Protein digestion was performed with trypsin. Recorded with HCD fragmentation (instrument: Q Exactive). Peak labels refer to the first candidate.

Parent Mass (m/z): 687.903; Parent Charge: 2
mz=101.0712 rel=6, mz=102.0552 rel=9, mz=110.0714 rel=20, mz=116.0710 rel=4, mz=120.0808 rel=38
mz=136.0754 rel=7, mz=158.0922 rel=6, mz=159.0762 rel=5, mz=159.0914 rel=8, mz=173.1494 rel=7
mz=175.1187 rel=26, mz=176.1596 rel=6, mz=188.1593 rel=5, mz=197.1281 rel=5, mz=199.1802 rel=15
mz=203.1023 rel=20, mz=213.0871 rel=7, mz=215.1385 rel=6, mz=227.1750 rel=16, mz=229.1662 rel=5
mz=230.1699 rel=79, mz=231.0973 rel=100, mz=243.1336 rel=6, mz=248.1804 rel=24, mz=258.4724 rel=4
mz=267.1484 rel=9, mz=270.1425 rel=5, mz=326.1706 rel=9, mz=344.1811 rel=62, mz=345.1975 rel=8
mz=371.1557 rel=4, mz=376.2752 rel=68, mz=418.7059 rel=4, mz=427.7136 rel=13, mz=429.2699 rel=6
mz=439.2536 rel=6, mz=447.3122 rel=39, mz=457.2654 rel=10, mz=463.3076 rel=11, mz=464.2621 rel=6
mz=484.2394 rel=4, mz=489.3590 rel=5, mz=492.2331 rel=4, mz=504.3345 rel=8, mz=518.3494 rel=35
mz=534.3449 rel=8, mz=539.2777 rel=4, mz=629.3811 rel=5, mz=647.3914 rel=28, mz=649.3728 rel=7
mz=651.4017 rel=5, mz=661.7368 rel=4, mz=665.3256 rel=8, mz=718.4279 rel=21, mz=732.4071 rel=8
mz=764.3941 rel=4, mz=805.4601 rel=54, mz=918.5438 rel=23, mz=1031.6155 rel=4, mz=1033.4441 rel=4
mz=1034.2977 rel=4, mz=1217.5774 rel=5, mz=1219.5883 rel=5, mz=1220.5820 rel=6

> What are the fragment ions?
y1 = 376.28 | y2 = 447.31 | y3 = 518.35 | y4 = 647.39 | y5 = 718.43 | y6 = 805.46 | y7 = 918.54 | b2 = 231.10 | b3 = 344.18 | b4 = 457.27 | y4-H2O = 629.38 | b2-H2O = 213.09 | b3-H2O = 326.17 | b4-H2O = 439.25 | a2 = 203.10 | a4 = 429.27 | int SA = 159.08 | int LL-CO = 199.18 | int EL-CO = 215.14 | int LL = 227.18 | int EL = 243.13 | immonium E = 102.06 | cleaved tag = 230.17

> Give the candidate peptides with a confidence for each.
TELLLSAEAAK(+229.16) (prob. 99%)

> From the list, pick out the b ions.
b2, b3 and b4.

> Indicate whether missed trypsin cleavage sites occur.
The peptide contains none.